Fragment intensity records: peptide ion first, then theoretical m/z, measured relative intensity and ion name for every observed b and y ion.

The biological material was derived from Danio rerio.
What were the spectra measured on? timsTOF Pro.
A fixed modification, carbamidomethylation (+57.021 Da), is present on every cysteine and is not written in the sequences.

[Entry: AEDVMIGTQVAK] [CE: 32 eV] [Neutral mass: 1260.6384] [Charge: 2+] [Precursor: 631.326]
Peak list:
Mz=201.0870 rel_int=959 ion=b2
Mz=316.1139 rel_int=10000 ion=b3
Mz=317.2183 rel_int=2981 ion=y3
Mz=415.1823 rel_int=2878 ion=b4
Mz=445.2769 rel_int=3989 ion=y4
Mz=546.2228 rel_int=2524 ion=b5
Mz=546.3246 rel_int=505 ion=y5
Mz=603.3461 rel_int=4192 ion=y6
Mz=659.3069 rel_int=2778 ion=b6
Mz=716.4301 rel_int=1718 ion=y7
Mz=817.3760 rel_int=1212 ion=b8
Mz=847.4706 rel_int=3738 ion=y8
Mz=945.4346 rel_int=1161 ion=b9
Mz=946.5390 rel_int=2323 ion=y9
Mz=1061.5659 rel_int=1212 ion=y10
Mz=1190.6085 rel_int=555 ion=y11

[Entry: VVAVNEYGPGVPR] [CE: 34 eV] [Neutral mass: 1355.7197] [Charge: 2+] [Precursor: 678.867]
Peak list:
Mz=270.1812 rel_int=7324 ion=b3
Mz=272.1717 rel_int=8594 ion=y2
Mz=369.2496 rel_int=6055 ion=b4
Mz=371.2401 rel_int=10000 ion=y3
Mz=428.2616 rel_int=3240 ion=y4
Mz=483.2926 rel_int=6338 ion=b5
Mz=525.3143 rel_int=3662 ion=y5
Mz=582.3358 rel_int=8594 ion=y6
Mz=612.3351 rel_int=7183 ion=b6
Mz=745.3992 rel_int=6763 ion=y7
Mz=874.4418 rel_int=3098 ion=y8
Mz=929.4727 rel_int=1549 ion=b9
Mz=988.4847 rel_int=5210 ion=y9
Mz=1087.5531 rel_int=6763 ion=y10
Mz=1158.5902 rel_int=2817 ion=y11

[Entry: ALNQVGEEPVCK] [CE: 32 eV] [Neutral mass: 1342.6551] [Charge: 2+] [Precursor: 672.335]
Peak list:
Mz=299.1714 rel_int=2717 ion=b3
Mz=307.1435 rel_int=3979 ion=y2
Mz=427.2299 rel_int=6992 ion=b4
Mz=503.2646 rel_int=7573 ion=y4
Mz=526.2984 rel_int=6118 ion=b5
Mz=583.3198 rel_int=2330 ion=b6
Mz=632.3073 rel_int=4465 ion=y5
Mz=712.3624 rel_int=2136 ion=b7
Mz=761.3498 rel_int=1262 ion=y6
Mz=818.3713 rel_int=10000 ion=y7
Mz=841.4050 rel_int=2039 ion=b8
Mz=917.4397 rel_int=4661 ion=y8
Mz=938.4578 rel_int=874 ion=b9
Mz=1037.5262 rel_int=2039 ion=b10
Mz=1045.4983 rel_int=2330 ion=y9
Mz=1159.5413 rel_int=4951 ion=y10

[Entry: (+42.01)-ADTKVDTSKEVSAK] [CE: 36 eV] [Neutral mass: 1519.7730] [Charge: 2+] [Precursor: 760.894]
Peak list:
Mz=218.1499 rel_int=4285 ion=y2
Mz=305.1819 rel_int=6152 ion=y3
Mz=330.1296 rel_int=5273 ion=b3
Mz=404.2504 rel_int=7690 ion=y4
Mz=458.2245 rel_int=4834 ion=b4
Mz=533.2930 rel_int=4724 ion=y5
Mz=557.2930 rel_int=6924 ion=b5
Mz=661.3879 rel_int=3516 ion=y6
Mz=672.3199 rel_int=8350 ion=b6
Mz=748.4199 rel_int=4724 ion=y7
Mz=773.3676 rel_int=2747 ion=b7
Mz=849.4677 rel_int=7910 ion=y8
Mz=860.3996 rel_int=2417 ion=b8
Mz=964.4946 rel_int=10000 ion=y9
Mz=988.4946 rel_int=4395 ion=b9
Mz=1063.5630 rel_int=5273 ion=y10
Mz=1117.5371 rel_int=3955 ion=b10
Mz=1191.6580 rel_int=1318 ion=y11
Mz=1216.6056 rel_int=989 ion=b11
Mz=1303.6376 rel_int=4944 ion=b12
Mz=1374.6747 rel_int=1318 ion=b13

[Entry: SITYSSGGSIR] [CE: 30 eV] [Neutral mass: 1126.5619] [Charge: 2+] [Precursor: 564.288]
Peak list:
Mz=201.1234 rel_int=2183 ion=b2
Mz=288.2030 rel_int=3960 ion=y2
Mz=302.1711 rel_int=6851 ion=b3
Mz=375.2350 rel_int=1218 ion=y3
Mz=432.2565 rel_int=5176 ion=y4
Mz=465.2344 rel_int=1726 ion=b4
Mz=489.2780 rel_int=3452 ion=y5
Mz=552.2664 rel_int=2030 ion=b5
Mz=576.3100 rel_int=10000 ion=y6
Mz=639.2985 rel_int=3960 ion=b6
Mz=663.3420 rel_int=5078 ion=y7
Mz=826.4053 rel_int=2234 ion=y8
Mz=927.4531 rel_int=2539 ion=y9

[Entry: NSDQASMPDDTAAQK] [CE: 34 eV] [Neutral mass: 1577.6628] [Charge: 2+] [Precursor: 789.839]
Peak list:
Mz=275.1714 rel_int=4800 ion=y2
Mz=317.1092 rel_int=4399 ion=b3
Mz=346.2085 rel_int=1500 ion=y3
Mz=417.2456 rel_int=4500 ion=y4
Mz=445.1678 rel_int=4399 ion=b4
Mz=516.2049 rel_int=4600 ion=b5
Mz=518.2933 rel_int=5498 ion=y5
Mz=603.2369 rel_int=5601 ion=b6
Mz=633.3203 rel_int=3799 ion=y6
Mz=734.2774 rel_int=10000 ion=b7
Mz=748.3472 rel_int=1801 ion=y7
Mz=845.4000 rel_int=2300 ion=y8
Mz=976.4404 rel_int=2900 ion=y9
Mz=1063.4724 rel_int=1000 ion=y10
Mz=1134.5095 rel_int=2200 ion=y11

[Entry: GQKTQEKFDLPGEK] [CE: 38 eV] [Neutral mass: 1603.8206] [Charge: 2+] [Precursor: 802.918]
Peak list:
Mz=276.1554 rel_int=5361 ion=y2
Mz=430.2296 rel_int=7393 ion=y4
Mz=543.3137 rel_int=1305 ion=y5
Mz=658.3406 rel_int=3333 ion=y6
Mz=672.3311 rel_int=9419 ion=b6
Mz=800.4261 rel_int=5654 ion=b7
Mz=805.4091 rel_int=5220 ion=y7
Mz=933.5040 rel_int=1305 ion=y8
Mz=947.4945 rel_int=10000 ion=b8
Mz=1062.5215 rel_int=6377 ion=b9
Mz=1062.5466 rel_int=6523 ion=y9
Mz=1175.6055 rel_int=2029 ion=b10
Mz=1190.6052 rel_int=4927 ion=y10
Mz=1329.6797 rel_int=1740 ion=b12

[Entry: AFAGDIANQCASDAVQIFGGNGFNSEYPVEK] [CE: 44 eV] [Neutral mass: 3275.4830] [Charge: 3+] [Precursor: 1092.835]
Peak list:
Mz=462.1983 rel_int=926 ion=b5
Mz=472.2766 rel_int=4443 ion=y4
Mz=575.2824 rel_int=1759 ion=b6
Mz=635.3399 rel_int=3240 ion=y5
Mz=642.2988 rel_int=3982 ion=y11²⁺
Mz=646.3195 rel_int=3518 ion=b7
Mz=699.3203 rel_int=2407 ion=y13²⁺
Mz=760.3624 rel_int=3333 ion=b8
Mz=764.3825 rel_int=6021 ion=y6
Mz=772.8544 rel_int=10000 ion=y14²⁺
Mz=829.3965 rel_int=4353 ion=y15²⁺
Mz=851.4146 rel_int=1852 ion=y7
Mz=888.4210 rel_int=833 ion=b9
Mz=893.4258 rel_int=3982 ion=y16²⁺
Mz=965.4575 rel_int=2222 ion=y8
Mz=978.4785 rel_int=4075 ion=y18²⁺
Mz=1048.4517 rel_int=2037 ion=b10
Mz=1112.5259 rel_int=2222 ion=y9
Mz=1119.4888 rel_int=926 ion=b11
Mz=1169.5474 rel_int=1945 ion=y10
Mz=1195.0419 rel_int=3425 ion=y22²⁺
Mz=1206.5208 rel_int=1389 ion=b12
Mz=1340.6117 rel_int=2130 ion=y12
Mz=1392.5848 rel_int=1945 ion=b14
Mz=1397.6332 rel_int=1019 ion=y13
Mz=1491.6533 rel_int=2037 ion=b15

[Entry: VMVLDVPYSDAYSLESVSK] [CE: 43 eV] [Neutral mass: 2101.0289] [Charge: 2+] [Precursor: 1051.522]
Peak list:
Mz=231.1162 rel_int=5557 ion=b2
Mz=234.1448 rel_int=6528 ion=y2
Mz=330.1846 rel_int=5693 ion=b3
Mz=420.2453 rel_int=7085 ion=y4
Mz=443.2686 rel_int=3333 ion=b4
Mz=549.2878 rel_int=10000 ion=y5
Mz=558.2956 rel_int=9722 ion=b5
Mz=657.3640 rel_int=6807 ion=b6
Mz=749.4039 rel_int=1528 ion=y7
Mz=754.4167 rel_int=1250 ion=b7
Mz=912.4673 rel_int=1250 ion=y8
Mz=917.4801 rel_int=5278 ion=b8
Mz=1098.5314 rel_int=1250 ion=y10
Mz=1185.5634 rel_int=5557 ion=y11
Mz=1445.6794 rel_int=1250 ion=y13